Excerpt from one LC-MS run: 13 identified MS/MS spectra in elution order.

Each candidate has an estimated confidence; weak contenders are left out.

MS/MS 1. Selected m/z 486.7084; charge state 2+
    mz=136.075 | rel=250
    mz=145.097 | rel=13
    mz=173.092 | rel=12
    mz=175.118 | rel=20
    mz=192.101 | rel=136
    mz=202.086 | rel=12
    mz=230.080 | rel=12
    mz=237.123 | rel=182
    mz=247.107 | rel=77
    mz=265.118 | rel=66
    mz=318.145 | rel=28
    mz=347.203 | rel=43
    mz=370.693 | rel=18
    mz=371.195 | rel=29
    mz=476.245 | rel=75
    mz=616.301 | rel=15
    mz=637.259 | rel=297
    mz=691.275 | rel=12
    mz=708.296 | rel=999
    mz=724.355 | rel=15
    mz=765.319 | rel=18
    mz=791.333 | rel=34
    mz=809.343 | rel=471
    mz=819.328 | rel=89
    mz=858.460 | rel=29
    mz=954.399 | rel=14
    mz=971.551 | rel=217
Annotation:
136.075 imm Y
145.097 internal TA-CO
173.092 internal TA
175.118 y1
237.123 a2
247.107 b2-H2O
265.118 b2
318.145 b3-H2O
347.203 y3
476.245 y4
637.259 y5
691.275 y6-NH3
708.296 y6
791.333 y7-H2O
809.343 y7
Interpretation: YTAC[+58.0055]ETAR
Estimated confidence: 0.90

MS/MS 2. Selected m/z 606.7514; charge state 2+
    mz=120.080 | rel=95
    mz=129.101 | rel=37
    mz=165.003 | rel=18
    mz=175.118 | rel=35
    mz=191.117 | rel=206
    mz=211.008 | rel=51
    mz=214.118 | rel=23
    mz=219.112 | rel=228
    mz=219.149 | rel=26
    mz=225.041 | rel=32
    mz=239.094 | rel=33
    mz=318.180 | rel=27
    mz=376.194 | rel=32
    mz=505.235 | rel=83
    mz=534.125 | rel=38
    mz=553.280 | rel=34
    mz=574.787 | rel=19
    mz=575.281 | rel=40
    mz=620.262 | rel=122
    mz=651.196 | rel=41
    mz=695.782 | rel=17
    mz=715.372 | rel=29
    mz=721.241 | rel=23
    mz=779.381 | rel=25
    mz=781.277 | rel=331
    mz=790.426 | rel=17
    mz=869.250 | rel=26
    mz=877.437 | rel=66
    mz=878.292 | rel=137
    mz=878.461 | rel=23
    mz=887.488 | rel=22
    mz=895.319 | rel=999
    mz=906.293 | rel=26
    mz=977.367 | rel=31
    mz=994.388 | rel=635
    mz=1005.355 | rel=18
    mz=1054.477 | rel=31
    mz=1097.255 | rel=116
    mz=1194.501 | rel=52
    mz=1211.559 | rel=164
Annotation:
120.080 imm F
175.118 y1
191.117 a2
214.118 internal VN
219.112 b2
318.180 b3
376.194 y3
505.235 y4
620.262 y5
781.277 y6
878.292 y7-NH3
895.319 y7
977.367 y8-NH3
994.388 y8
Interpretation: AFVNC[+58.0055]DENSR
Estimated confidence: 0.90

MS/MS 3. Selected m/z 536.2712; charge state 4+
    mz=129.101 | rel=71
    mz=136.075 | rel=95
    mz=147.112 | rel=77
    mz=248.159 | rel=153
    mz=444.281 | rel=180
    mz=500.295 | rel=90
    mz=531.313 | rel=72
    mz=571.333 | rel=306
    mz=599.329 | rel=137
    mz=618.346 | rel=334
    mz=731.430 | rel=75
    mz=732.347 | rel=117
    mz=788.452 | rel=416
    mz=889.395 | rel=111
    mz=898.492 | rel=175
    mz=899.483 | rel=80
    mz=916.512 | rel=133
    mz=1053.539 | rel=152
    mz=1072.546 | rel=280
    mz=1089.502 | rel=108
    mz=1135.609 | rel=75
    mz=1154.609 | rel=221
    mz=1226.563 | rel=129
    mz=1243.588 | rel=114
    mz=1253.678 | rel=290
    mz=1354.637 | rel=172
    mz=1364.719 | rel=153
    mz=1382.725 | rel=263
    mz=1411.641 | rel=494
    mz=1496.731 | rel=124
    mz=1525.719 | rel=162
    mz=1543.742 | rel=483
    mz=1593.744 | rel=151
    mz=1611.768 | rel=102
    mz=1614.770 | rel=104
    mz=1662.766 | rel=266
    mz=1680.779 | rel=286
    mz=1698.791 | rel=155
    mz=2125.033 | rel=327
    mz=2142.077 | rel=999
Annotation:
129.101 y1-H2O
136.075 imm Y
147.112 y1
248.159 y2
444.281 y4
531.313 y5
571.333 a5
599.329 b5
618.346 y6
731.430 y7
788.452 y8
889.395 b7
898.492 y9-H2O
899.483 y9-NH3
916.512 y9
1089.502 b9
1154.609 y11
1226.563 b10
1253.678 y12
1364.719 y13-H2O
1382.725 y13
1411.641 b12
1525.719 y14-H2O
1543.742 y14
1593.744 b14-H2O
1611.768 b14
1614.770 y15
1680.779 b15-H2O
1698.791 b15
Interpretation: HKVYAC[+58.0055]EVTHQGLSSPVTK
Estimated confidence: 0.90

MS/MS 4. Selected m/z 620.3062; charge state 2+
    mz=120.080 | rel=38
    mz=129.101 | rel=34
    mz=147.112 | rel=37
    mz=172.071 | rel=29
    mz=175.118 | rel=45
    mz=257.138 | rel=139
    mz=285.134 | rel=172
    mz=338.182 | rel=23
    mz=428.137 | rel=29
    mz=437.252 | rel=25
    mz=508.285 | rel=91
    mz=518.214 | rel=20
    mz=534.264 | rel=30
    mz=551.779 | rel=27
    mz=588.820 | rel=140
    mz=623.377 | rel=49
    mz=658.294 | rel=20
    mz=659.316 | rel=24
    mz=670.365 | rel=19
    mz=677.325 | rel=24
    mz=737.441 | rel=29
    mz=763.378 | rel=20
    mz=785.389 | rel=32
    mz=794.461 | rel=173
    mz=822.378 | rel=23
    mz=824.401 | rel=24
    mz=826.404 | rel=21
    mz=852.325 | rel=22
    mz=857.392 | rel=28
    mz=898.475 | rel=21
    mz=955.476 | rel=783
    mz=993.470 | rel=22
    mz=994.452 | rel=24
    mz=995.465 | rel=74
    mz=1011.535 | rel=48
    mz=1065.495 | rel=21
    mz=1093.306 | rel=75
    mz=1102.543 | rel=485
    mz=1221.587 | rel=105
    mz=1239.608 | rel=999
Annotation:
120.080 imm F
175.118 y1
257.138 a2
285.134 b2
428.137 b3-H2O
551.779 y10 2+
737.441 y7
794.461 y8
857.392 b8
955.476 y9
994.452 b9
1065.495 b10
1102.543 y10
1239.608 precursor
Interpretation: HFC[+58.0055]GGALIHAR
Estimated confidence: 0.90

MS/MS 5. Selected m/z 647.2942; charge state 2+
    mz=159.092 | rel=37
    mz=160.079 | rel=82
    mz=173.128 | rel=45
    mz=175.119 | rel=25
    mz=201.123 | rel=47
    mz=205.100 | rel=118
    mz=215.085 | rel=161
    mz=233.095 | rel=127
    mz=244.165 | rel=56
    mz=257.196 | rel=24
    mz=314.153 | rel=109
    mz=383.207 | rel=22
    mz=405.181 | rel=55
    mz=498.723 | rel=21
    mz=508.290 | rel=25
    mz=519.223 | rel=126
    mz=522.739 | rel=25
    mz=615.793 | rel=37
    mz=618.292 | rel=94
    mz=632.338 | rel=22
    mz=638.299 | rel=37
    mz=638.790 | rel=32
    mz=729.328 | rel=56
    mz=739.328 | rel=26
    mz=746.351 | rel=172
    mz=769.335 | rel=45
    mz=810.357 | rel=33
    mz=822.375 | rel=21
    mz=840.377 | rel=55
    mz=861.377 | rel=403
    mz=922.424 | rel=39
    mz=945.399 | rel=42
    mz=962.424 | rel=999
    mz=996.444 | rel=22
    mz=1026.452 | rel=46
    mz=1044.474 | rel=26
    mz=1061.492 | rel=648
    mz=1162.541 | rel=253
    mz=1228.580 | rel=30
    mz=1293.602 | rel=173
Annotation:
173.128 internal TV-CO
201.123 internal TV
205.100 a2
215.085 b2-H2O
233.095 b2
244.165 y2
314.153 b3-H2O
405.181 y3
519.223 y4
522.739 y9-NH3 2+
618.292 y5
729.328 y6-NH3
746.351 y6
861.377 y7
945.399 y8-NH3
962.424 y8
1044.474 y9-NH3
1061.492 y9
1162.541 y10
Interpretation: MTVTDQVNC[+58.0055]PK
Estimated confidence: 0.90

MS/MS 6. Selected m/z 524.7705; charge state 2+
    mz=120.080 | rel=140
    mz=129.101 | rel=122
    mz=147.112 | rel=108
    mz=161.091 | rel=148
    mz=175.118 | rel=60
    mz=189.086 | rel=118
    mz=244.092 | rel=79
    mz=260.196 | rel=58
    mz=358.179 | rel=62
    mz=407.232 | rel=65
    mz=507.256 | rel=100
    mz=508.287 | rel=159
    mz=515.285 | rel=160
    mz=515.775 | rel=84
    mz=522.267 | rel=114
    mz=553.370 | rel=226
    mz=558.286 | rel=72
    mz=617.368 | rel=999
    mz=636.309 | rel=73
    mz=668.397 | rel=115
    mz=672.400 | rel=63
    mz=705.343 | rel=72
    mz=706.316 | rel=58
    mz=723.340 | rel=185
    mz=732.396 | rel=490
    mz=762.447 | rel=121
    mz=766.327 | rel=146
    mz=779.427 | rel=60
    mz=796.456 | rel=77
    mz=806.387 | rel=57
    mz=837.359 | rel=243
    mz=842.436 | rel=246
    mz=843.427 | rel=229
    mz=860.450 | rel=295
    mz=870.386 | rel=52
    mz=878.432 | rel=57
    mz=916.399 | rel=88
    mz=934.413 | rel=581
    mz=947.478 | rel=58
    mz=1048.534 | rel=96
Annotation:
129.101 y1-H2O
147.112 y1
161.091 a2
189.086 b2
244.092 internal QD
260.196 y2
358.179 internal PLM[+15.9949]
407.232 y3
553.370 y5-CH4SO
617.368 y5
668.397 y6-CH4SO
732.396 y6
796.456 y7-CH4SO
842.436 y7-H2O
843.427 y7-NH3
860.450 y7
947.478 y8
1048.534 precursor
Interpretation: TSQDPLM[+15.9949]IK
Estimated confidence: 0.99
Error: -0.6 ppm

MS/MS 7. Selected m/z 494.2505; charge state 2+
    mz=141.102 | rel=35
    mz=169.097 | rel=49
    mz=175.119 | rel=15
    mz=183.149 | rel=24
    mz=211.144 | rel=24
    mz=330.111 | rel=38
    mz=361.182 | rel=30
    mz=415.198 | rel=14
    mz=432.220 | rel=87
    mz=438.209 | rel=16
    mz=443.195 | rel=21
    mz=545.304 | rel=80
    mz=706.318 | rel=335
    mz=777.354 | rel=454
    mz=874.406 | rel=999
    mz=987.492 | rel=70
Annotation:
141.102 internal PA-CO
169.097 internal PA
175.119 y1
183.149 a2
211.144 b2
330.111 internal PAC[+58.0055]
361.182 y3
415.198 a4
432.220 y4
443.195 b4
545.304 y5
706.318 y6
777.354 y7
874.406 y8
987.492 precursor
Interpretation: IPAC[+58.0055]IAGER
Estimated confidence: 0.90

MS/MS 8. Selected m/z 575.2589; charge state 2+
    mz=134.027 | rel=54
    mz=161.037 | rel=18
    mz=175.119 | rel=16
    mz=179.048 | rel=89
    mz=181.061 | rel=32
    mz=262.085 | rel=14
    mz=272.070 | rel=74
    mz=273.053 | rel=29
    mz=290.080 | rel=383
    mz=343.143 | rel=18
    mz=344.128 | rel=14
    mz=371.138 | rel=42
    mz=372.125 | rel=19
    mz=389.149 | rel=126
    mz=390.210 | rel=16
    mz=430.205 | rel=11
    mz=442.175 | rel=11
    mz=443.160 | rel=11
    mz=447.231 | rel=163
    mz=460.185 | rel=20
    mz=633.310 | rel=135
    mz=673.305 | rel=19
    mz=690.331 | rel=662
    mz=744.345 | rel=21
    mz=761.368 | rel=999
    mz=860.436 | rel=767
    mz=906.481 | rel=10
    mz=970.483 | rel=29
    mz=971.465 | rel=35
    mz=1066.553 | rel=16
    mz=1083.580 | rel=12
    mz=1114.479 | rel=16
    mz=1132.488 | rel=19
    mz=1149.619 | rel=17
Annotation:
134.027 a1
175.119 y1
262.085 a2
272.070 b2-H2O
273.053 b2-NH3
290.080 b2
371.138 b3-H2O
372.125 b3-NH3
389.149 b3
390.210 y3
430.205 y4-NH3
442.175 b4-H2O
443.160 b4-NH3
447.231 y4
460.185 b4
633.310 y5
673.305 y6-NH3
690.331 y6
744.345 y7-NH3
761.368 y7
860.436 y8
970.483 y9-H2O
971.465 y9-NH3
Interpretation: C[+58.0055]QVAGWGSQR
Estimated confidence: 0.90

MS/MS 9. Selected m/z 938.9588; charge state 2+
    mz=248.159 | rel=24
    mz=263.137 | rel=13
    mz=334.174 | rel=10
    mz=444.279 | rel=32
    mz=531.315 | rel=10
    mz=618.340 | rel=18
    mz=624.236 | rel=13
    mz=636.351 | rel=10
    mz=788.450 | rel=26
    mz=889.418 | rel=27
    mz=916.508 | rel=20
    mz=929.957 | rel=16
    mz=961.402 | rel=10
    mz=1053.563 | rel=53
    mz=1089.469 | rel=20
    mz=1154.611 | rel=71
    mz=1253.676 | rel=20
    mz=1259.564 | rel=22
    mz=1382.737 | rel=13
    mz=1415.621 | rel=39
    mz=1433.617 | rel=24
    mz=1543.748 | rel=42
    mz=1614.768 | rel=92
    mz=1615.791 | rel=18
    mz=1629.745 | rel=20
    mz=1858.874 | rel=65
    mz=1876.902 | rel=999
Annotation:
248.159 y2
263.137 b2
334.174 b3
444.279 y4
531.315 y5
618.340 y6
624.236 b5
788.450 y8
889.418 y16 2+
916.508 y9
929.957 precursor-H2O 2+
961.402 b8
1053.563 y10
1089.469 b9
1154.611 y11
1253.676 y12
1259.564 b11
1415.621 b13-H2O
1433.617 b13
1543.748 y14
1614.768 y15
1629.745 b15
1876.902 precursor
Interpretation: VYAC[+58.0055]EVTHQGLSSPVTK
Estimated confidence: 0.90

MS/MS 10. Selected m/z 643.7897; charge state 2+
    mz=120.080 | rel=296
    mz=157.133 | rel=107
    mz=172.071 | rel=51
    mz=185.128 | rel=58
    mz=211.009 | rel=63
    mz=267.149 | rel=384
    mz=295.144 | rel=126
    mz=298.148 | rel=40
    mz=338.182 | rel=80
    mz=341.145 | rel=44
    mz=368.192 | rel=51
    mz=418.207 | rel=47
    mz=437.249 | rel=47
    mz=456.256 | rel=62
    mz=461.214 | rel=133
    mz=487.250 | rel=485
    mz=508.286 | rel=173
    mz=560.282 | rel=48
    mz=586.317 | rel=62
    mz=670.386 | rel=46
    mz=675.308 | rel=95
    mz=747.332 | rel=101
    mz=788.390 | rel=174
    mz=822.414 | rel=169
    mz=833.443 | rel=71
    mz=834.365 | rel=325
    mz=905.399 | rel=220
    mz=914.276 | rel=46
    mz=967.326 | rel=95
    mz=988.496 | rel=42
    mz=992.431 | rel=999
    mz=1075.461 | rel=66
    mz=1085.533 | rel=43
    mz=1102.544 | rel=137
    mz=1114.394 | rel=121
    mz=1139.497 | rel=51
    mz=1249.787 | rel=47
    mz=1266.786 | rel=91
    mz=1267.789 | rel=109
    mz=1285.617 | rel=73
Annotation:
120.080 imm F
267.149 a2
295.144 b2
341.145 internal PGAD
487.250 y5
586.317 y6
747.332 y7
834.365 y8
905.399 y9
992.431 y10
1139.497 y11
Interpretation: FFSASC[+58.0055]VPGADK
Estimated confidence: 0.90

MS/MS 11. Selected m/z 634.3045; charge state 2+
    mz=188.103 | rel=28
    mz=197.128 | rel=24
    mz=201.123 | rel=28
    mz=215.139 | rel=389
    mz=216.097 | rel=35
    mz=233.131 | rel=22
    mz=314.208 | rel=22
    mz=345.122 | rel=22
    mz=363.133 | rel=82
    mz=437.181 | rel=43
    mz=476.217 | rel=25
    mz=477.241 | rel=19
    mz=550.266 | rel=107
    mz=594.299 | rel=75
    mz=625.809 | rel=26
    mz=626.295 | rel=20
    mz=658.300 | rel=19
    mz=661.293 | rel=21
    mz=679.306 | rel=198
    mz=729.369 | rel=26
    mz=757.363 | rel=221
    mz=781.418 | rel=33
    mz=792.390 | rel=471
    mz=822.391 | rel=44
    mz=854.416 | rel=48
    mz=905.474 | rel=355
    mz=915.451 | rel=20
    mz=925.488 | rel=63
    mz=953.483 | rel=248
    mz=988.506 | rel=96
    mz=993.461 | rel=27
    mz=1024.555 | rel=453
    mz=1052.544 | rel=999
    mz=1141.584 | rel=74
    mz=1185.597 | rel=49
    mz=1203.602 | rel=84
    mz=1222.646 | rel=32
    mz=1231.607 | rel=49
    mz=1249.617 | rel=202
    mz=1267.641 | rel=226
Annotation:
188.103 a2
216.097 b2
345.122 b3-H2O
363.133 b3
437.181 y3
476.217 b4
550.266 y4
661.293 y5-H2O
679.306 y5
792.390 y6
905.474 y7
988.506 y8-CH4SO
Interpretation: NTM[+15.9949]ILEIC[+58.0055]TR
Estimated confidence: 0.90

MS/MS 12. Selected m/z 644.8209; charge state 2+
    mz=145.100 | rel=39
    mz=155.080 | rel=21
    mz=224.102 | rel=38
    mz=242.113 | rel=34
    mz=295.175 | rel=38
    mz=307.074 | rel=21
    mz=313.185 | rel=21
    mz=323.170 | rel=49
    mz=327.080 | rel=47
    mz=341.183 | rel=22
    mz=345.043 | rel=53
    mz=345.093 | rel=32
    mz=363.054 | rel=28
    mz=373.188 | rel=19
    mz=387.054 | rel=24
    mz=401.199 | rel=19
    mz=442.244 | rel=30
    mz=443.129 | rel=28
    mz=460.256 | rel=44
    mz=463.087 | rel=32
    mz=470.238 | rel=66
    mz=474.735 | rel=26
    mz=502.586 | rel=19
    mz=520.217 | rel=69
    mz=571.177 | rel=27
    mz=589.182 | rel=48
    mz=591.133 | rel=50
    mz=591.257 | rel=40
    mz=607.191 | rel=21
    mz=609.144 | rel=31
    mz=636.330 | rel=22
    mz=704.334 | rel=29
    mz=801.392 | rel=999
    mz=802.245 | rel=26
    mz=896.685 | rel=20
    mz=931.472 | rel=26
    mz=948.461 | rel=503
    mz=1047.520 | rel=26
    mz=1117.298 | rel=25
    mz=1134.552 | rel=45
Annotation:
155.080 b2
224.102 b3-H2O
242.113 b3
313.185 a4
323.170 b4-H2O
341.183 b4
401.199 y7 2+
470.238 b5-H2O
474.735 y8 2+
520.217 y4
591.257 y5
704.334 y6
801.392 y7
948.461 y8
1047.520 y9
1134.552 y10
Interpretation: GPSVFPLAPC[+58.0055]SR
Estimated confidence: 0.90

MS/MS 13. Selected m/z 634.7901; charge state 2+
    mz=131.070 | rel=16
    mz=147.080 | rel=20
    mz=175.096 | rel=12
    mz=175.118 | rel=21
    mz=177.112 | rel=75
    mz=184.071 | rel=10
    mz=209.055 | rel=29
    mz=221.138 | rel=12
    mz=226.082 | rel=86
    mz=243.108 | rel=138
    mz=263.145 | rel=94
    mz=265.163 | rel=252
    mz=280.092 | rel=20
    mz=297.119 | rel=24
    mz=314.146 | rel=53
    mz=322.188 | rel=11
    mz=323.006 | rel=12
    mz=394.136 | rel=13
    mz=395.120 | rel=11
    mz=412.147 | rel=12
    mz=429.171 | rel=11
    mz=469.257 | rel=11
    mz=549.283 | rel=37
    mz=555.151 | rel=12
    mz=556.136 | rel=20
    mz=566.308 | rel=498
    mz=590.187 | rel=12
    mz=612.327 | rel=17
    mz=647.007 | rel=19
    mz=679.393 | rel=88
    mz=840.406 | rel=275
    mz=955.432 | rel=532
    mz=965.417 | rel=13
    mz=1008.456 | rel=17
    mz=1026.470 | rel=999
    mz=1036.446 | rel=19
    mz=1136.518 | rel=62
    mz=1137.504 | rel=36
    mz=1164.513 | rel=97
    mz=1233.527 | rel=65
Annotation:
175.118 y1
226.082 b2-NH3
243.108 b2
297.119 b3-NH3
314.146 b3
322.188 y2
412.147 b4-NH3
429.171 b4
469.257 y3
549.283 y4-NH3
566.308 y4
590.187 b5
679.393 y5
840.406 y6
955.432 y7
1008.456 y8-H2O
1026.470 y8
1136.518 y9-H2O
1137.504 y9-NH3
Interpretation: NQADC[+58.0055]IPFFR
Estimated confidence: 0.90

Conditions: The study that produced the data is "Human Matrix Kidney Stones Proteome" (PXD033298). Sample from Homo sapiens. Proteomic characterisation of human kidney matrix stones to describe their protein composition. Three stones from patients with nephrolithiasis were each analysed in up to three technical replicate LC-MS/MS runs, without a comparison group. Experimental condition: material: kidney matrix stone; clinical group: nephrolithiasis; extract: guanidine HCl/EDTA protein extract, tryptic digest. Digest: trypsin. Acquired on Orbitrap Fusion.